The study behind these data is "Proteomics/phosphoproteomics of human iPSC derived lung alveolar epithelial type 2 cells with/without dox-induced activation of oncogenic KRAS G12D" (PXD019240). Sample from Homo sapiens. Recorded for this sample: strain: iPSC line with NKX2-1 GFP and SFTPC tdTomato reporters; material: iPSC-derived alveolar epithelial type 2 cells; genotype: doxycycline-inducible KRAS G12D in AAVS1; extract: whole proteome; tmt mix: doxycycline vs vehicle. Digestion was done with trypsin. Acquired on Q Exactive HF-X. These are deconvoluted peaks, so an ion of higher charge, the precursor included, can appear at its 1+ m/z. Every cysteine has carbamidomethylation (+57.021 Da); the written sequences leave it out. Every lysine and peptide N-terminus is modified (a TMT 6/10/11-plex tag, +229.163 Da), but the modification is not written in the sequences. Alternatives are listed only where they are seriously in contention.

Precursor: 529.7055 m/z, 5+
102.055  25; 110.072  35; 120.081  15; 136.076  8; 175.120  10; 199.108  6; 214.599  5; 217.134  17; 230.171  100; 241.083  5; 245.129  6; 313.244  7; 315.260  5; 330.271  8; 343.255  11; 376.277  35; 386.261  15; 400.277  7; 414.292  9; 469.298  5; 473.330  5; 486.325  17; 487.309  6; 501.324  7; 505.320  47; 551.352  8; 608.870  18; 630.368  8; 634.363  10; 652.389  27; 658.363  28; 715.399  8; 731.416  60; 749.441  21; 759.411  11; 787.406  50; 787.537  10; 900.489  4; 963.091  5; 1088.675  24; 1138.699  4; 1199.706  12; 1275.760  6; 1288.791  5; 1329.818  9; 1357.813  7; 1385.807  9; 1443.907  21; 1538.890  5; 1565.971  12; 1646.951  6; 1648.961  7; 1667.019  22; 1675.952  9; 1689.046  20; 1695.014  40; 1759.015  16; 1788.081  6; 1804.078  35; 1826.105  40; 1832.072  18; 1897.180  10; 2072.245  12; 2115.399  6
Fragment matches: 230.171 = intact tag; 505.320 = y(2); 1695.014 = b(8)-CH4SO; 376.277 = y(1); 110.072 = Imm-H; 652.389 = y(3); 102.055 = Imm-E; 749.441 = y(4); 1832.072 = b(9)-CH4SO; 1759.015 = b(8); 120.081 = Imm-F; 1565.971 = b(7)-CH4SO; 136.076 = Imm-Y; 487.309 = y(2)-H2O
Possible peptides: {"M(ox)KFVYKEEHPFEK": "fairly high"}
Mods: oxidation on M1 | Theoretical neutral mass: 2643.4906 Da | Error: +0.2 ppm | Backbone bonds with an ion: 5 of 12 | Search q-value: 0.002 | Protein: Gamma-aminobutyric acid receptor-associated protein (GABARAP, O95166) | Protein positions: 1-13 | Precursor neutral mass: 2643.491 Da